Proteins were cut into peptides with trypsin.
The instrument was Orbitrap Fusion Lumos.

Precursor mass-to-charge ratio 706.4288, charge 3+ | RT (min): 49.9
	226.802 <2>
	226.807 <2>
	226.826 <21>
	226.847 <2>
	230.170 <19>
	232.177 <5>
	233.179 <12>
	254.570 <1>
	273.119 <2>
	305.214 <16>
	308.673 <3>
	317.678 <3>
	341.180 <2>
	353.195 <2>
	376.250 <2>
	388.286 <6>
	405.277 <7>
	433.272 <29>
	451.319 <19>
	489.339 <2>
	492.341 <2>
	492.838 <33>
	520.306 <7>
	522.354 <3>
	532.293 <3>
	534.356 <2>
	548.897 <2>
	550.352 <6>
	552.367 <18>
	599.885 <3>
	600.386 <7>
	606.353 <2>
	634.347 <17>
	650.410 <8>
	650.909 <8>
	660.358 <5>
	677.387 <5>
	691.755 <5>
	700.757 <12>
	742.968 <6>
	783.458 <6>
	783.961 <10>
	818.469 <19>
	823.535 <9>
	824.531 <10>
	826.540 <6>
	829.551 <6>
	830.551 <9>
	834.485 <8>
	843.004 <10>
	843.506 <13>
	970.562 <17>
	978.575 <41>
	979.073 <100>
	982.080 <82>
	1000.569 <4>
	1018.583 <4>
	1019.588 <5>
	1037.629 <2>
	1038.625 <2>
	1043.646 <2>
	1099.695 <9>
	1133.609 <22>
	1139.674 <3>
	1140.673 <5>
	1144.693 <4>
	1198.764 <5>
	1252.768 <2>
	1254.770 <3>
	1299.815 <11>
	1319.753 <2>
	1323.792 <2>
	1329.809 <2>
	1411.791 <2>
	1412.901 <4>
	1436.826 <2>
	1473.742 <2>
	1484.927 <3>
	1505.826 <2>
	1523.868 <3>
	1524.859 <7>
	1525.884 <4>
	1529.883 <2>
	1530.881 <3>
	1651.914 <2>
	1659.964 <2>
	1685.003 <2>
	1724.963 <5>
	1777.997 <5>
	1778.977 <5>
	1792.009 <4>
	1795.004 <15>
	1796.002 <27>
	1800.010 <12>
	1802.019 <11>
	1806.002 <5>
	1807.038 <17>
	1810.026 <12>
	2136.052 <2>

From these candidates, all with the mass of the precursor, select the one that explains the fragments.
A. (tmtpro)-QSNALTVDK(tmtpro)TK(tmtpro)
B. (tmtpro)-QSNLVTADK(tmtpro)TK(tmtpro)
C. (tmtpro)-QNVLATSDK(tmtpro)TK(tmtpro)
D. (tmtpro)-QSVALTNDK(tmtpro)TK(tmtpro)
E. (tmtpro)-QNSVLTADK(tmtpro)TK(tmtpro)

A, peptide (tmtpro)-QSNALTVDK(tmtpro)TK(tmtpro). The b and y ion matches total 19 for A, 13 for B, 11 for C, 12 for D and 12 for E.

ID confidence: 99%
Peaks accounted for: {"451.319": "y_1 +K(tmtpro)", "552.367": "y_2 +T", "492.838": "y_3++ +K(tmtpro)", "1099.695": "y_4 +D", "550.352": "y_4++", "1198.764": "y_5 +V", "599.885": "y_5++", "1299.815": "y_6 +T", "650.410": "y_6++", "1412.901": "y_7 +L", "1685.003": "y_10 +SNA", "843.004": "y_10++", "433.272": "b_1 +(tmtpro)-Q", "520.306": "b_2 +S", "634.347": "b_3 +N", "818.469": "b_5 +AL", "1018.583": "b_7 +TV", "1133.609": "b_8 +D", "783.458": "b_9++ +K(tmtpro)", "534.356": "y_2-H2O", "1000.569": "b_7-H2O", "405.277": "a_1", "606.353": "a_3", "700.757": "p-NH3+++", "273.119": "int. SNA", "305.214": "cleaved tag", "650.909": "y_6++ iso1", "783.961": "b_9++ iso1", "843.506": "y_10++ iso1", "1019.588": "b_7 iso1"}